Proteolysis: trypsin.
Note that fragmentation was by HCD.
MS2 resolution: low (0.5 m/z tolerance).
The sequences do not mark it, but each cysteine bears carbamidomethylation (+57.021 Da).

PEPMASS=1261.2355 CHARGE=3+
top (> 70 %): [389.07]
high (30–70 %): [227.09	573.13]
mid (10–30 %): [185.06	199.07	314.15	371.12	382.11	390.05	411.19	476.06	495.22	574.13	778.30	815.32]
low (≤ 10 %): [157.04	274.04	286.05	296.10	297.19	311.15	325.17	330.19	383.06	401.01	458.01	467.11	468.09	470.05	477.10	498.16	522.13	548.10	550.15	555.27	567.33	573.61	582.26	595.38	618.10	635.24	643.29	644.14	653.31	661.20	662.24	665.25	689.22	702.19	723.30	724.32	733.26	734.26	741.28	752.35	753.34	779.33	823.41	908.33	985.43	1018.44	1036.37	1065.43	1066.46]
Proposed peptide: ALTYTEVEECGCAGLQCDSPGGLGLSAVALEPSPESG (prob. 90%)
Molecular formula: C157H249N41O61S3 | Precursor mass error: +1.1 ppm | Bond coverage: 11 of 36 | Measured neutral mass: 3780.685 Da | Order not shown by the fragments: A1-L2, Y4-T5, E6-V7, C10-A27, V28-A29, P34-G37
Marked peaks: 389.07 [y4], 476.06 [y5], 573.13 [y6], 702.19 [y7], 815.32 [y8], 985.43 [y10], 185.06 [b2], 286.05 [b3], 550.15 [b5], 778.30 [b7], 1036.37 [b9], 274.04 [y3-18], 371.12 [y4-18], 661.20 [b6-18], 1018.44 [b9-18], 157.04 [a2], 390.05 [y4 isotope], 477.10 [y5 isotope]